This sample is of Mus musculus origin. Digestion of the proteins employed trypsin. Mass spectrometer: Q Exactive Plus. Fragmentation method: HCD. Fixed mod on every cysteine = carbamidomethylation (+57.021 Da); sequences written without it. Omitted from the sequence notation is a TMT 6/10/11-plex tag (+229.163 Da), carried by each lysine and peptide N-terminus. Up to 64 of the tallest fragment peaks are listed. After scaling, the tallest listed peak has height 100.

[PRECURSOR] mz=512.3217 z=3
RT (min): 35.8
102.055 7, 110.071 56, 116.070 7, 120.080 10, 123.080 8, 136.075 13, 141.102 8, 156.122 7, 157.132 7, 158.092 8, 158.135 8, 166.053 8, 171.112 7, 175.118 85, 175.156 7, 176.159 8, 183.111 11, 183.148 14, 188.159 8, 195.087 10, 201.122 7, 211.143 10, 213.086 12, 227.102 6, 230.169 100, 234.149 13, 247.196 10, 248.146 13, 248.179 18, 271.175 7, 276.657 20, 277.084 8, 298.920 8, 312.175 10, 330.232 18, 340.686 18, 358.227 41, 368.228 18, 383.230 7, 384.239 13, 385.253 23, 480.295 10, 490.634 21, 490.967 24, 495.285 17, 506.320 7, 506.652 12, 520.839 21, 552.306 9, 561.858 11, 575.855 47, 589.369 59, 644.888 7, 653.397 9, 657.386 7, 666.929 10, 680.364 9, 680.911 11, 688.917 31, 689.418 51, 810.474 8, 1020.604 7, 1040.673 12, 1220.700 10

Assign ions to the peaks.
y1 +R 175.118 | y3 +PL 385.253 | y8 1040.673 | y8 2+ 520.839 | y9 2+ +H 589.369 | b1 +Q 358.227 | b2 +H 495.285 | b2 2+ 248.146 | b3 +G 552.306 | b3 2+ 276.657 | b4 2+ +A 312.175 | b5 +G 680.364 | b5 2+ 340.686 | b7 2+ +LK 575.855 | y1-NH3 158.092 | y2-NH3 271.175 | y3-NH3 368.228 | a1 330.232 | p-H2O 3+ 506.320 | internal GL 171.112 | internal PL-CO 183.148 | internal HG 195.087 | internal PL 211.143 | imm. H 110.071 | cleaved tag 230.169 | p-H2O 3+ iso1 506.652

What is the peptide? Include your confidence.
1. QHGAGLKPLR (0.99)